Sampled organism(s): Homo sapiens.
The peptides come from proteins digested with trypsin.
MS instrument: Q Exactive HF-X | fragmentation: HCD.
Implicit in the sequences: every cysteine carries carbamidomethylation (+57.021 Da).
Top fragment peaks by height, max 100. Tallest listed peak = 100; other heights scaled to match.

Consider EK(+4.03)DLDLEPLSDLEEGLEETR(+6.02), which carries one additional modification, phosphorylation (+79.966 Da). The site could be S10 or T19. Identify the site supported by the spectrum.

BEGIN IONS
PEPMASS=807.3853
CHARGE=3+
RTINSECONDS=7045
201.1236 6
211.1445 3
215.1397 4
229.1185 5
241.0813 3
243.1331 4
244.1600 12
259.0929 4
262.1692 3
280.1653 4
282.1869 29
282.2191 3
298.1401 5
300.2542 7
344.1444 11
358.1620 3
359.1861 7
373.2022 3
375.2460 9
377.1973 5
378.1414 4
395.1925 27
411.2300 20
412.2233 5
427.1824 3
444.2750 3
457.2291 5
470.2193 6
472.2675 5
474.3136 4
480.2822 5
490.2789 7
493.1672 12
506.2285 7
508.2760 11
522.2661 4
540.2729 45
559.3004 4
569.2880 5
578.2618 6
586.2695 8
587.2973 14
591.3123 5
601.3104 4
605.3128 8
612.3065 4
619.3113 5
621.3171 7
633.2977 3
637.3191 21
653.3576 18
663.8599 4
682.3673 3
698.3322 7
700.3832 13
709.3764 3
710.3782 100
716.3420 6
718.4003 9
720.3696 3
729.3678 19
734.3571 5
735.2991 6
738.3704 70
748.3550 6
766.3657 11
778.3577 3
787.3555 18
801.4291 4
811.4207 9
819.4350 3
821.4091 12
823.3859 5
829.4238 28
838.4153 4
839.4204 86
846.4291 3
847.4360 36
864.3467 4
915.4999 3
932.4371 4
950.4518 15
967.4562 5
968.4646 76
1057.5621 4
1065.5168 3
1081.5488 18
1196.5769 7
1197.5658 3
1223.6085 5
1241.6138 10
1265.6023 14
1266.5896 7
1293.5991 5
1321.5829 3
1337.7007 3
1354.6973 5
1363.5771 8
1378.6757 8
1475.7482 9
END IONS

The modification is placed on S10, which gives EK(+4.03)DLDLEPLS(+79.97)DLEEGLEETR(+6.02). Agreement with y6 at 710.3782, y7 at 839.4204 and y8 at 968.4646 is found for S10 but not for T19.

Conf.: secure
Peak labels: 201.1236 (int. DL-CO), 211.1445 (int. PL), 215.1397 (int. LE-CO), 229.1185 (int. DL), 241.0813 (int. EE-H2O), 243.1331 (int. LE), 244.1600 (b2-H2O), 259.0929 (int. EE), 262.1692 (b2), 282.1869 (y2), 344.1444 (int. DLD), 358.1620 (int. DLE), 359.1861 (b3-H2O), 377.1973 (b3), 378.1414 (int. PLS(+79.97)), 411.2300 (y3), 457.2291 (int. DLDL), 472.2675 (b4-H2O), 490.2789 (b4), 493.1672 (int. PLS(+79.97)D), 522.2661 (y4-H2O), 540.2729 (y4), 587.2973 (b5-H2O), 605.3128 (b5), 621.3171 (b11-H3PO4++), 633.2977 (y11-H3PO4++), 653.3576 (y5), 700.3832 (b6-H2O), 710.3782 (y6), 718.4003 (b6), 735.2991 (int. PLS(+79.97)DLE), 738.3704 (y13-H3PO4++), 778.3577 (y13-H2O++), 787.3555 (y13++), 821.4091 (y7-H2O), 829.4238 (b7-H2O), 839.4204 (y7), 847.4360 (b7), 950.4518 (y8-H2O), 968.4646 (y8), 1081.5488 (y9), 1196.5769 (y10), 1241.6138 (b11-H3PO4), 1265.6023 (y11-H3PO4), 1321.5829 (b11-H2O), 1354.6973 (b12-H3PO4), 1363.5771 (y11), 1378.6757 (y12-H3PO4)